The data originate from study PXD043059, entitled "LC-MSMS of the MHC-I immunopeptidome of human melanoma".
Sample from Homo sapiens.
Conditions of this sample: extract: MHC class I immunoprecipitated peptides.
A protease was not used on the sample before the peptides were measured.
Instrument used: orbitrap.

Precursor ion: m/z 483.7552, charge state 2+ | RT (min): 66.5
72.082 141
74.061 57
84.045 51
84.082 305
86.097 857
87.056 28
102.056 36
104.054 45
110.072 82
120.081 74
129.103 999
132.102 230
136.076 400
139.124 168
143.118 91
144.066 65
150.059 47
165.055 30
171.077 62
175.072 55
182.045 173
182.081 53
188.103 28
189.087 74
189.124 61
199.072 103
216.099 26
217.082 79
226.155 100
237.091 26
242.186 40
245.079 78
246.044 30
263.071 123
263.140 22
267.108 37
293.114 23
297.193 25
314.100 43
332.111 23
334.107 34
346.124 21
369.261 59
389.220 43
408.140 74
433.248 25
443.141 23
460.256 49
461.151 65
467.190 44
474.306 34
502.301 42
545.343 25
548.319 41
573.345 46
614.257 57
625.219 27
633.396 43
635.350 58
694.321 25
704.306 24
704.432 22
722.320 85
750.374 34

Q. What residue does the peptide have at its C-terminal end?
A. The residue is leucine or isoleucine (L/I).

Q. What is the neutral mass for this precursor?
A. The neutral mass is 965.496 Da, from (m/z − 1.00728) × 2.

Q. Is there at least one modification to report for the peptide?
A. Yes, report oxidation on M2.

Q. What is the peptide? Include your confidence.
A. DM[Oxidation]APKYIL - 90%

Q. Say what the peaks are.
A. 86.097 (Imm-L/I) | 136.076 (Imm-Y) | 84.082 (Imm-K-NH3) | 132.102 (y1+) | 263.071 (b2+) | 199.072 (b2-CH4SO+) | 722.320 (b6+) | 460.256 (int(APKY)) | 104.054 (Imm-M) | 633.396 (y5+) | 389.220 (int(PKY)) | 502.301 (int(PKYI)) | 334.107 (b3+) | 694.321 (a6+) | 297.193 (int(APK)) | 704.306 (b6-H2O+) | 704.432 (y6+)

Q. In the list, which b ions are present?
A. b2, b3 and b6.

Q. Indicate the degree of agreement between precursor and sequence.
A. That is an error of +6.9 ppm, since the calculated m/z is 483.7519.

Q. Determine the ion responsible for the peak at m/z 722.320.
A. m/z 722.320 = b6+; the first 6 residues (DMAPKY), charge 1+.

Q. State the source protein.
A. DNA-directed RNA polymerases I, II, and III subunit RPABC1 (POLR2E, P19388), residues 120 to 127.